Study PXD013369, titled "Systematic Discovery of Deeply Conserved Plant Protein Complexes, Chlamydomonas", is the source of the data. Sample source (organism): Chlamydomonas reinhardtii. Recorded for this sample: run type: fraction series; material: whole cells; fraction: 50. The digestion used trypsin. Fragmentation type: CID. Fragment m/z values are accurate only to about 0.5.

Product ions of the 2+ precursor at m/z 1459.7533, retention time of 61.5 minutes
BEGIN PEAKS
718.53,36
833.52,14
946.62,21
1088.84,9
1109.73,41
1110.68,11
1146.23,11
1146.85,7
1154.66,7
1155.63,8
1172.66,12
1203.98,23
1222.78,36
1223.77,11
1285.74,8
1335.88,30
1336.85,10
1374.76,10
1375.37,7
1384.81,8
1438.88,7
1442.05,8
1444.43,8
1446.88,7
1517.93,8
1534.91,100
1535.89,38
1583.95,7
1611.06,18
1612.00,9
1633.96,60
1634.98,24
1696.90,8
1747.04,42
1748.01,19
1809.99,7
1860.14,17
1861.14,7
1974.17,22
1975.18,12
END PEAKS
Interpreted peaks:
mz,ion
1534.91,y13
1633.96,y14
1747.04,y15
1109.73,y9
1535.89,y13 isotope
1222.78,y10
718.53,y6
1335.88,y11
1634.98,y14 isotope
1203.98,y21(2+)
1974.17,y17
946.62,y8
1748.01,y15 isotope
1860.14,y16
833.52,y7
1975.18,y17 isotope
1172.66,b12
1146.23,y20(2+)
1223.77,y10 isotope
1110.68,y9 isotope
1374.76,y25(2+)
1336.85,y11 isotope
1088.84,y19(2+)
1384.81,b14
1285.74,b13
1517.93,y13-17
1155.63,b12-17
1696.90,b17
1438.88,b15-17
1861.14,y16 isotope
1583.95,b16
1154.66,b12-18
1446.88,y12-17
1809.99,b18
First choice: LGGAVDDDMANLLVAQLLYLDSVDNKR
Certainty: confident
Mods: none
Formula: C126H208N34O43S
Theoretical neutral mass: 2917.4855 Da
Intensity explained: 92%
From protein: ATP-dependent Clp protease proteolytic subunit (CHLRE_12g486100v5, A8IL21)
Taxon: Chlamydomonas reinhardtii